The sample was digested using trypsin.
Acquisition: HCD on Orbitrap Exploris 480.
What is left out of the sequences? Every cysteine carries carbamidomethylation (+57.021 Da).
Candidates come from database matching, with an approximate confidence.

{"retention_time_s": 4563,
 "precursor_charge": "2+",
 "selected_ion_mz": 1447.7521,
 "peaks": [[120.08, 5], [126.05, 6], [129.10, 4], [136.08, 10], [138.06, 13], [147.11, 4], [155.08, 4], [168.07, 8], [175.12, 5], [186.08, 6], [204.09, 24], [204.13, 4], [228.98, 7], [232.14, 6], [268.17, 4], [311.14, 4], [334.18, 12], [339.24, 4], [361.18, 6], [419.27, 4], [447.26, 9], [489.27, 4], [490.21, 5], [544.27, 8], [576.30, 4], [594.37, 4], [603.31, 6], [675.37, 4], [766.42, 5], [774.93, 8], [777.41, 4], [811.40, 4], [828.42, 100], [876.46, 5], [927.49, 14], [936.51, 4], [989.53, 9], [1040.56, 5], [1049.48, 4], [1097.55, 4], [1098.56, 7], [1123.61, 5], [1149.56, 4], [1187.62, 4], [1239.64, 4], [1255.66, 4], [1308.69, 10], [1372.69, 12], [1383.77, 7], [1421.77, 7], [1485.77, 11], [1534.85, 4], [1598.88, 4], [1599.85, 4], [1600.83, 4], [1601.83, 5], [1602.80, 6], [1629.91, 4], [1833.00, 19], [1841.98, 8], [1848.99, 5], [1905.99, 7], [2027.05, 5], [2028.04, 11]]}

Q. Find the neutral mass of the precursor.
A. Result 2893.490 Da; calc: (m/z − 1.00728) × 2.

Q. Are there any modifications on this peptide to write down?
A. Yes, the peptide is modified: oxidation on M17.

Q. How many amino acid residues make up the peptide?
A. The peptide is 26 residues long.

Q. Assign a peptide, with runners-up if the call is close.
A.
  VAYIVESNLGSYILGQM[Oxidation]IVPQLEEGR | secure, 98%

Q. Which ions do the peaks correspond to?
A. y_1 at 175.12 | y_2 at 232.14 | y_3 at 361.18 | y_5 at 603.31 | y_7 at 828.42 | y_8 at 927.49 | y_9 at 1040.56 | y_10 at 1187.62 | y_12 at 1372.69 | y_13 at 1485.77 | y_14 at 1598.88 | y_16 at 1848.99 | y_17 at 1905.99 | b_3 at 334.18 | b_4 at 447.26 | b_6 at 675.37 | b_8 at 876.46 | b_9 at 989.53 | y_7-NH3 at 811.40 | y_10-CH4SO at 1123.61 | y_12-CH4SO at 1308.69 | y_13-CH4SO at 1421.77 | y_17-CH4SO at 1841.98 | a_4 at 419.27 | imm Y at 136.08

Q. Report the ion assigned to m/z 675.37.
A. The ion b_6 gives the peak at m/z 675.37; it corresponds to the first 6 residues (VAYIVE), charge 1+.

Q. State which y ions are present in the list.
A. y1, y2, y3, y5, y7, y8, y9, y10, y12, y13, y14, y16 and y17.